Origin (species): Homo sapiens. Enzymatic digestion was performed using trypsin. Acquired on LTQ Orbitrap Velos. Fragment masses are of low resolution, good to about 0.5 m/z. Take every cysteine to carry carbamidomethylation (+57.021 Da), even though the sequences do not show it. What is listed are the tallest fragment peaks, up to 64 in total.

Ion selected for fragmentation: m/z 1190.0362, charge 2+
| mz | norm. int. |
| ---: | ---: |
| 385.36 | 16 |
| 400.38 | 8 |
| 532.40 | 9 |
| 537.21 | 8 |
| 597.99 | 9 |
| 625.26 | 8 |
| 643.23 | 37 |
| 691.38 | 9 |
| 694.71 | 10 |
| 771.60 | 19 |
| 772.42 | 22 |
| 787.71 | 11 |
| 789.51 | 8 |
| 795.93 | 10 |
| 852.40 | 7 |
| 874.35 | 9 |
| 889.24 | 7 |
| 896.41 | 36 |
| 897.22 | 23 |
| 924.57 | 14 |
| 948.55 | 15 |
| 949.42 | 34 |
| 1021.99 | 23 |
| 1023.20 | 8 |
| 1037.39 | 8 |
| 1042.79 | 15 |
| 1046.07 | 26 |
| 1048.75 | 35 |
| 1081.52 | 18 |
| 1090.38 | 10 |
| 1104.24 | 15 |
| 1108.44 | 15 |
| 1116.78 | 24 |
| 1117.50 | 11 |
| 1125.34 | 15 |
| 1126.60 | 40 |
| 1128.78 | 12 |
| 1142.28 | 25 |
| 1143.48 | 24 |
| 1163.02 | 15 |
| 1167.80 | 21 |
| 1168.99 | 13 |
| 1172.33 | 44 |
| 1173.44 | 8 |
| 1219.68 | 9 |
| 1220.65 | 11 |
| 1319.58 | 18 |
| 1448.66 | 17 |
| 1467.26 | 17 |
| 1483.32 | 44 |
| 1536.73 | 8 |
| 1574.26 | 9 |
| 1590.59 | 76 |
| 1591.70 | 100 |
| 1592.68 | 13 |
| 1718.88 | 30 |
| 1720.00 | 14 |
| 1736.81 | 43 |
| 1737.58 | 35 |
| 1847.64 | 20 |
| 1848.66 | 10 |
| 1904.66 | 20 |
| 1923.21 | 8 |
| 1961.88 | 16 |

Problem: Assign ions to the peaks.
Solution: 532.40 [y6], 789.51 [y8 +QE], 1483.32 [y14], 1736.81 [y16 +PR], 1048.75 [y19(2+) +TEE], 643.23 [b6], 896.41 [b8 +PR], 1090.38 [b10 +PP], 1219.68 [b11 +E], 1590.59 [b14 +QQD], 795.93 [b14(2+)], 1847.64 [b16 +QE], 1904.66 [b17 +G], 1961.88 [b18 +G], 1046.07 [b19(2+) +E], 1081.52 [b20(2+) +A], 400.38 [y4-H2O], 772.42 [y8-NH3], 625.26 [b6-H2O], 1319.58 [a12], 924.57 [b16(2+) or y17-H2O(2+)], 1718.88 [b15 or y16-H2O], 897.22 [b8+i], 1848.66 [b16+i]

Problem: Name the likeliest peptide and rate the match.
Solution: PGETEEPRPPEQQDQEGGEAAK
Estimated confidence: 0.99